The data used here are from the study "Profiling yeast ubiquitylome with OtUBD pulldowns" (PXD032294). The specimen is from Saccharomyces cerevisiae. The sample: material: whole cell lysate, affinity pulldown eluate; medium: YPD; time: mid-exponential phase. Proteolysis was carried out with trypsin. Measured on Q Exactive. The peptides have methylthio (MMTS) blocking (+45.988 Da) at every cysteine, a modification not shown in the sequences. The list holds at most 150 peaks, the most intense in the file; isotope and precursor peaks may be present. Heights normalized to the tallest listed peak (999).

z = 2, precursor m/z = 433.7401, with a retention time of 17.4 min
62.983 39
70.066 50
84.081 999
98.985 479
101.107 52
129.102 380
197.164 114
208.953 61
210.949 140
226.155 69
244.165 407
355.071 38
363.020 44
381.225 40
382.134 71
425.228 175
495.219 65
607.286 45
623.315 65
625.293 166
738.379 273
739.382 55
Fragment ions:
244.165	y2
381.225	y3
625.293	y5
738.379	y6
623.315	b5
129.102	y1-H2O
226.155	y2-H2O
607.286	y5-H2O
101.107	a1
425.228	p-NH3(2+)
382.134	EDH internal
495.219	LEDH internal
70.066	Imm-P
84.081	Imm-K-NH3
739.382	y6 iso1
ID: KLEDHPK
Posterior probability: 0.99
Chemical formula: C38H63N11O12
Monoisotopic mass: 865.4658 Da
Error: -0.1 ppm
Neutral mass: 865.466 Da
Residues whose order the peaks leave open: E3-D4, P6-K7